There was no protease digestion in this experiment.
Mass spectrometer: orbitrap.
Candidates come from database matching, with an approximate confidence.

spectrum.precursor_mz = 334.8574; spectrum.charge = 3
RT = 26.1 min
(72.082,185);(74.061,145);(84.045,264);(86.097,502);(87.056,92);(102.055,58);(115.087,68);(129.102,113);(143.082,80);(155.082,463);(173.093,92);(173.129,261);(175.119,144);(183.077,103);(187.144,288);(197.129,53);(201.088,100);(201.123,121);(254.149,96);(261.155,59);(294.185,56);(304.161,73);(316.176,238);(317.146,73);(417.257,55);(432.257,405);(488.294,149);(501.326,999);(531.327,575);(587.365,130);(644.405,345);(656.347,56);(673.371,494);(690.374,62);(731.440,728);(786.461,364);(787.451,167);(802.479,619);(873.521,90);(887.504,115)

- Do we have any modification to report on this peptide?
  No reportable modification.

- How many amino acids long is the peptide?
  Number of residues: 9.

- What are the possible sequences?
  1. EAASLVKER (99%)

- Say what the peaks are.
  Imm-V 72.082; Imm-E-H2O 84.045; Imm-L/I 86.097; a1 102.055; AA-CO internal 115.087; AA internal 143.082; a2 173.093; SL-CO internal 173.129; y1 175.119; b2-H2O 183.077; b2 201.088; SL internal 201.123; y2 304.161; y3 432.257; y4 531.327; y5 644.405; y6 731.440; y7 802.479; y8 873.521

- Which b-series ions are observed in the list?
  b2.

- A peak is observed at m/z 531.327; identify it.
  The annotation at m/z 531.327 is y4, which stands for the last 4 residues (VKER), charge 1+.

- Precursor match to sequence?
  The error is -0.2 ppm relative to the theoretical m/z of 334.8575.